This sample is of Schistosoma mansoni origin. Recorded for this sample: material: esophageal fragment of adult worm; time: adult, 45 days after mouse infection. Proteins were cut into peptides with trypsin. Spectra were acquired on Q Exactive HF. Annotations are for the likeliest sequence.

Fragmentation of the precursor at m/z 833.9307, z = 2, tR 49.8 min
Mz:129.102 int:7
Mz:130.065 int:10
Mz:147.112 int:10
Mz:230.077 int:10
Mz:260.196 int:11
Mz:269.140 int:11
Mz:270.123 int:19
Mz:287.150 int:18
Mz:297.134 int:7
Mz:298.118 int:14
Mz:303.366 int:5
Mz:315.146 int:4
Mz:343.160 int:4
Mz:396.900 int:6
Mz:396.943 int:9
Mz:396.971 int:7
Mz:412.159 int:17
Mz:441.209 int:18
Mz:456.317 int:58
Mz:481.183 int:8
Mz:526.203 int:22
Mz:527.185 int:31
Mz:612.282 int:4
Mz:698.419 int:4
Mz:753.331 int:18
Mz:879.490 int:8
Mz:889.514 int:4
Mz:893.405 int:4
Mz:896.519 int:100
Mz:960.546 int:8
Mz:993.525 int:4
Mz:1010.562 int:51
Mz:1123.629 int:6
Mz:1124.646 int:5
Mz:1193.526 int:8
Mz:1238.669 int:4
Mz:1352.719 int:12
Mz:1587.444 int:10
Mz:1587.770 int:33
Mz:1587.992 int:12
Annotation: {"y1-H2O": 129.10, "y1": 147.11, "internal ND": 230.08, "y2": 260.20, "a2": 287.15, "b2-H2O": 297.13, "b2-NH3": 298.12, "b2": 315.15, "internal NDI": 343.16, "b3-NH3": 412.16, "internal PTNQ": 441.21, "y4": 456.32, "b4-H2O": 526.20, "b4-NH3": 527.19, "y6": 698.42, "b6-H2O": 753.33, "y8-NH3": 879.49, "y8": 896.52, "y9-NH3": 993.53, "y9": 1010.56, "b10-H2O": 1193.53, "y11": 1238.67, "y12": 1352.72}
Sequence: QWNDINPTNQPVIK
P(correct): 99%
Calculated mass: 1665.8475 Da | Error: -0.4 ppm | Share of listed intensity explained: 73% | Protein match: Reticulocalbin-3 (A0A3Q0KPD3) | Location: 112-125 | Taxon: Schistosoma mansoni | Stretches of unproven order: Q1-W2, D4-I5, P7-T8, N9-Q10, P11-V12